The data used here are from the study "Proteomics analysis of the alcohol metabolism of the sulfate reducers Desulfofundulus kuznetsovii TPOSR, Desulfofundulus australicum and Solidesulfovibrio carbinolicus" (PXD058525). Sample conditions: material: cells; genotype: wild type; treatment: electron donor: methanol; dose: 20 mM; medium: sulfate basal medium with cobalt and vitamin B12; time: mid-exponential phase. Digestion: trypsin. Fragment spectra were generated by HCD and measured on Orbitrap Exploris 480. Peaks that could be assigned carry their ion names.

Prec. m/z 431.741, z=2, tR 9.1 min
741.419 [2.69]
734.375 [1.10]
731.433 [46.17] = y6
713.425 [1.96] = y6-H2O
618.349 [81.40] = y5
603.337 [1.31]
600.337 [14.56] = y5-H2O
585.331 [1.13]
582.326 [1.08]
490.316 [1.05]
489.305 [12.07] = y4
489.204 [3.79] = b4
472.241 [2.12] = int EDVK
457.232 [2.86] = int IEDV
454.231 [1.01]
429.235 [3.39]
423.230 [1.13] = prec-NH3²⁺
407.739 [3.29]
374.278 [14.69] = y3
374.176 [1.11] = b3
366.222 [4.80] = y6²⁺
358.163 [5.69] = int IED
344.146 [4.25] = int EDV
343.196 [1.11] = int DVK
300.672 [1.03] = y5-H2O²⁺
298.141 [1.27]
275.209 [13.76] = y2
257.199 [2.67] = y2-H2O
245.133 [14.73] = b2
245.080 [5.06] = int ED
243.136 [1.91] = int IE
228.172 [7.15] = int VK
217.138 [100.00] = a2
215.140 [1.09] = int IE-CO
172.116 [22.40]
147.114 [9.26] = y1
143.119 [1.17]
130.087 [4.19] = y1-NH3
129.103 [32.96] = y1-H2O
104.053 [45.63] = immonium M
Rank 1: MIEDVKK
How sure: very high, 99%
Modified residues: none
Formula: C37H67N9O12S
Monoisotopic mass: 861.4630 Da
Explained intensity: 91%
Bonds covered: 6 of 6
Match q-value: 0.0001